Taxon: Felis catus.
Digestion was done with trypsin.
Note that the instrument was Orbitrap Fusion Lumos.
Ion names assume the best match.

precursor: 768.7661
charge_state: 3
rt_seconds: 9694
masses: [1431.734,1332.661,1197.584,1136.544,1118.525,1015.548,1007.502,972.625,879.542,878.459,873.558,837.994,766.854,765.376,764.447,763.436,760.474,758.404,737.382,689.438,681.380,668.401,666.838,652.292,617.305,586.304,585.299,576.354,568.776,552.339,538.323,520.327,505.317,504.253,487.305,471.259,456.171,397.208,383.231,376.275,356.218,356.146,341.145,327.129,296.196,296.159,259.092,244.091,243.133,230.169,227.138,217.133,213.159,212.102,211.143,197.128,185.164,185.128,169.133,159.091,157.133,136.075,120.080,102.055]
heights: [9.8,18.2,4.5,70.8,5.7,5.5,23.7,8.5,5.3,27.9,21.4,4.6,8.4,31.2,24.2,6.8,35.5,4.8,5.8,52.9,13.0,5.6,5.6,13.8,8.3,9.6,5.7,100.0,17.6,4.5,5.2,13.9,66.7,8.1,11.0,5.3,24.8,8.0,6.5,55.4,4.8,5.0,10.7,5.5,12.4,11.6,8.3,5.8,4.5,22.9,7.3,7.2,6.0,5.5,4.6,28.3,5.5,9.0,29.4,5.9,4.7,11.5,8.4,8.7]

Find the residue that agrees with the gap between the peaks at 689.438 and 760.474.
That is a gap of 71.036, so it matches alanine (A) (residue mass 71.037).

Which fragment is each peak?
102.055	E immonium
157.133	internal-LA-CO
169.133	internal-PV-CO
185.128	internal-LA
185.164	internal-VL-CO
197.128	internal-PV
212.102	internal-PN
213.159	internal-VL
230.169	intact tag
243.133	internal-LE
244.091	internal-NE
259.092	internal-EE
296.196	internal-PVV
327.129	b3
341.145	internal-PNE
356.146	internal-EEP
356.218	internal-LLE
376.275	y1
456.171	b4
487.305	y2-H2O
505.317	y2
552.339	internal-PVLLE
576.354	y3
652.292	b6
681.380	internal-PVLLEE
689.438	y4
737.382	a7
760.474	y5
765.376	b7
873.558	y6
878.459	b8
972.625	y7
1007.502	b9
1118.525	b10-H2O
1136.544	b10
1332.661	b12
1431.734	b13

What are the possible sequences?
DPNEPVLLEEPVVLALAEK[TMT6plex], strong

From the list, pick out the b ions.
b3, b4, b6, b7, b8, b9, b10, b12 and b13.

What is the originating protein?
Aldo-keto reductase family 1 member A1 (AKR1A1, A0ABI8A098), residues 228 to 246.

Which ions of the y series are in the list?
y1, y2, y3, y4, y5, y6 and y7.

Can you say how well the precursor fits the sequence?
The calculated value is m/z 768.7682, and the resulting error is -2.7 ppm.